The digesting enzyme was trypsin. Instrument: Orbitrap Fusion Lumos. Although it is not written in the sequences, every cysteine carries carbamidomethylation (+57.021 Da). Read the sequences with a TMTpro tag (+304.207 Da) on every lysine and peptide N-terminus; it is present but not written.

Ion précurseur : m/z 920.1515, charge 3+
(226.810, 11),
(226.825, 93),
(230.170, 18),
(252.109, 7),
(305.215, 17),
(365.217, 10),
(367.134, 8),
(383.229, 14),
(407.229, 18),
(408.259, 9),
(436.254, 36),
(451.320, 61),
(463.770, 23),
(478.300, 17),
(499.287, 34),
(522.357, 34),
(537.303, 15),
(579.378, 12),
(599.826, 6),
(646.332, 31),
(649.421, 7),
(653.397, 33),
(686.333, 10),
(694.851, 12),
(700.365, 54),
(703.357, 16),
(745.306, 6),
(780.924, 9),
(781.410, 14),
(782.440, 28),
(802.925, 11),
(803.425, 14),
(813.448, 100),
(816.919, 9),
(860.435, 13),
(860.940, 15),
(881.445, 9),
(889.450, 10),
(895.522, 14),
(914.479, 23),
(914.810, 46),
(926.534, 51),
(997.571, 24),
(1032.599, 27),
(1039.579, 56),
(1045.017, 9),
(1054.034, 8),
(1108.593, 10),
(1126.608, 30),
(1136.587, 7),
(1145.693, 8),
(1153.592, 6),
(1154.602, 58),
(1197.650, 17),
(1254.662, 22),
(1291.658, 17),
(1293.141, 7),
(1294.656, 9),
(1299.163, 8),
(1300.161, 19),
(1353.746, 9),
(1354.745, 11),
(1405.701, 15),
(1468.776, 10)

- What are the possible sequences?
  * MTYIIAEAGVNHN[Deamidated]GSLEMAK	very strong

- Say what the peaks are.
  813.448 [b4], 451.320 [y1], 1154.602 [y8], 1039.579 [y7], 700.365 [b3], 926.534 [b5], 914.810 [p-NH3^3 M+1], 436.254 [b1], 522.357 [y2], 653.397 [y3], 646.332 [y9^2], 1126.608 [b7], 782.440 [y4], 997.571 [b6], 914.479 [p-NH3^3], 1254.662 [b9], 305.215 [cleaved tag], 1291.658 [y9], 1197.650 [b8], 703.357 [y10^2], 860.940 [b13^2 M+1], 537.303 [b2], 1405.701 [y10], 895.522 [y5], 803.425 [b12^2 M+1], 860.435 [b13^2], 1354.745 [b10 M+1], 802.925 [b12^2], 1108.593 [b7-H2O], 816.919 [y13^2], 1353.746 [b10], 881.445 [y14^2], 1045.017 [b17-NH3^2], 408.259 [a1], 367.134 [internal NHN[Deamidated]], 1136.587 [y8-H2O], 252.109 [internal NH], 1153.592 [y19-NH3^2]

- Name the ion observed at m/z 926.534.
  The annotation at m/z 926.534 is b5, which stands for the first 5 residues (MTYII), charge 1+.

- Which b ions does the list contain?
  b1, b2, b3, b4, b5, b6, b7, b8, b9, b10, b12 and b13.

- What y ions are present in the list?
  y1, y2, y3, y4, y5, y7, y8, y9, y10, y13 and y14.

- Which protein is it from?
  Putative N-acetylneuraminic acid synthetase (neuB, Q6MMF1), residues 1 to 20.